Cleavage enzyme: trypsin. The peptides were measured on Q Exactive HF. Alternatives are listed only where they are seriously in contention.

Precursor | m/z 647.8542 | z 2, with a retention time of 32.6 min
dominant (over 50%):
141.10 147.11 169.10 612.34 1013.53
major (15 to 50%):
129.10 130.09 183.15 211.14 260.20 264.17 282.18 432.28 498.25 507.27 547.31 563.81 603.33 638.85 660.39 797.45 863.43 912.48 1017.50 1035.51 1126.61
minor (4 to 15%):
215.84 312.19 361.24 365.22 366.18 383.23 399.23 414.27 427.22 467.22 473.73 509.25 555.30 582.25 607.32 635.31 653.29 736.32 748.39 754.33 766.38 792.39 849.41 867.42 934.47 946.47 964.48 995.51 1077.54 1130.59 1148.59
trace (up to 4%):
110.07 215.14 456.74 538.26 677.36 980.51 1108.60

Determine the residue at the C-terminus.
The residue is lysine (K).

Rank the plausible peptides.
APLTDHIDATLK [0.99]

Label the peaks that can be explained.
110.07: imm. H, 129.10: y(1)-H2O, 130.09: y(1)-NH3, 141.10: a(2), 147.11: y(1), 169.10: b(2), 183.15: internal PL-CO, 211.14: internal PL, 215.14: internal LT, 260.20: y(2), 264.17: b(3)-H2O, 282.18: b(3), 312.19: internal PLT, 361.24: y(3), 365.22: b(4)-H2O, 366.18: internal DHI, 383.23: b(4), 399.23: y(7) 2+, 414.27: y(4)-H2O, 427.22: internal PLTD, 432.28: y(4), 456.74: y(8) 2+, 467.22: internal LTDH, 498.25: b(5), 507.27: y(9) 2+, 509.25: b(10)-H2O 2+, 547.31: y(5), 563.81: y(10) 2+, 603.33: y(11)-H2O 2+, 612.34: y(11) 2+, 638.85: parent-H2O 2+, 660.39: y(6), 677.36: internal PLTDHI, 797.45: y(7), 863.43: b(8), 912.48: y(8), 934.47: b(9), 995.51: y(9)-H2O, 1013.53: y(9), 1017.50: b(10)-H2O, 1035.51: b(10), 1108.60: y(10)-H2O, 1126.61: y(10), 1130.59: b(11)-H2O, 1148.59: b(11)

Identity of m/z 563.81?
m/z 563.81 is labelled y(10) 2+, which refers to the last 10 residues (LTDHIDATLK), charge 2+.

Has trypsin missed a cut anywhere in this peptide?
No, none.